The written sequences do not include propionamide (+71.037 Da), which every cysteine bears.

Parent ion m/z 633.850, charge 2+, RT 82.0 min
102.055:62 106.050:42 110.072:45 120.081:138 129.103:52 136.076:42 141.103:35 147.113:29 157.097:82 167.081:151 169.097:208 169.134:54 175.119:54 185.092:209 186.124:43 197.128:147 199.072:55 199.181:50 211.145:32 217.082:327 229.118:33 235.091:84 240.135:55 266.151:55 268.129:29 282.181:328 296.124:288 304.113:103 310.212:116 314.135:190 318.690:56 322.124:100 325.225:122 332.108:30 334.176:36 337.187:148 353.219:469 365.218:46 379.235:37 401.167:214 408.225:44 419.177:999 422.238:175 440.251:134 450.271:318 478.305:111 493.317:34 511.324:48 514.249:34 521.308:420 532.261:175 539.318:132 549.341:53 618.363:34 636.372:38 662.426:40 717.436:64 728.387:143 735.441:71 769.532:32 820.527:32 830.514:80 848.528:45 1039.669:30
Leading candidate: PALASVPVLPSES (confidence 0.99)
Mods: none
Molecular formula: C57H95N13O19
Calculated mass: 1265.6867 Da
Intensity explained: 78%
Backbone bonds with an ion: 11 of 12
Protein: N-acyl-aliphatic-L-amino acid amidohydrolase (ACY1, F1MR63)
Location: 413-425
Species: Bos taurus
Neutral mass: 1265.685 Da
Termini: one end was not made by the enzyme
Order not fixed by the main ion series: P1-A2
Ions assigned:
102.055 62 imm(E)
106.050 42 y1
110.072 45 unassigned
120.081 138 unassigned
129.103 52 unassigned
136.076 42 unassigned
141.103 35 a2
147.113 29 unassigned
157.097 82 internal PS-CO
167.081 151 internal PS-H2O
169.097 208 b2
169.134 54 internal VP-CO
175.119 54 unassigned
185.092 209 internal PS
186.124 43 unassigned
197.128 147 internal VP
199.072 55 unassigned
199.181 50 unassigned
211.145 32 internal LP
217.082 327 y2-H2O
229.118 33 unassigned
235.091 84 y2
240.135 55 unassigned
266.151 55 unassigned
268.129 29 unassigned
282.181 328 b3
296.124 288 internal PSE-H2O
304.113 103 y3-H2O
310.212 116 internal PVL
314.135 190 internal PSE
318.690 56 unassigned
322.124 100 y3
325.225 122 a4
332.108 30 unassigned
334.176 36 unassigned
337.187 148 unassigned
353.219 469 b4
365.218 46 unassigned
379.235 37 unassigned
401.167 214 y4-H2O
408.225 44 unassigned
419.177 999 y4
422.238 175 b5-H2O
440.251 134 b5
450.271 318 unassigned
478.305 111 unassigned
493.317 34 unassigned
511.324 48 a6
514.249 34 y5-H2O
521.308 420 b6-H2O
532.261 175 y5
539.318 132 b6
549.341 53 unassigned
618.363 34 b7-H2O
636.372 38 b7
662.426 40 unassigned
717.436 64 b8-H2O
728.387 143 y7
735.441 71 b8
769.532 32 unassigned
820.527 32 a9
830.514 80 b9-H2O
848.528 45 b9
1039.669 30 unassigned

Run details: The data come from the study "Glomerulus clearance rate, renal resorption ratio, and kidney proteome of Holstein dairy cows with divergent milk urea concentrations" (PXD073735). Taxonomy: Bos taurus. Digestion was done with trypsin. Note that the instrument was Q Exactive HF.